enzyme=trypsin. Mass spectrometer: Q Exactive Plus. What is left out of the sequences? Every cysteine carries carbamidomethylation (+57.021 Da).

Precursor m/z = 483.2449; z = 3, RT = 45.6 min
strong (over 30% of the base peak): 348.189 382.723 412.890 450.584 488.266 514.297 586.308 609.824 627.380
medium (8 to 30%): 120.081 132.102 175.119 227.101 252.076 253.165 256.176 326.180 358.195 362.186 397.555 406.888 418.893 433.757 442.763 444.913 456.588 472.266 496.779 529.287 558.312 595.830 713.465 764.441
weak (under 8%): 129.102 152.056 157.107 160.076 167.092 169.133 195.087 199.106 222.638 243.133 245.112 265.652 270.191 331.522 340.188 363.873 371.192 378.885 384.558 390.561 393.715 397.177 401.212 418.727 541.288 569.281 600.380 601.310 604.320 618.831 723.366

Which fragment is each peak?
{"y1+ +L": 132.102, "y3+ +PE": 358.195, "y4+ +R": 514.297, "y5+ +L": 627.380, "y6+ +H": 764.441, "y6++": 382.723, "b2+ +RV": 256.176, "y2-H2O+": 243.133, "y3-H2O+": 340.188, "b2-NH3++": 120.081, "b4-H3PO4+": 472.266, "b5-H3PO4+": 529.287, "b6-H3PO4+": 586.308, "b7-H3PO4+": 723.366, "b7-H3PO4++": 362.186, "b8-H3PO4++": 418.727, "b9-H3PO4++": 496.779, "b11-H3PO4++": 609.824, "parent-H3PO4+++": 450.584, "int(GH-CO)": 167.092, "int(GH)": 195.087, "int(PE-CO)": 199.106, "int(PE)": 227.101, "int(LR)": 270.191}

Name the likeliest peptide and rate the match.
RVS(ph)FGGHLRPEL
Conf.: 99%

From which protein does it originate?
Proliferation marker protein Ki-67 (MKI67, P46013), residues 505 to 516.

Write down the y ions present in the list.
y1, y3, y4, y5 and y6.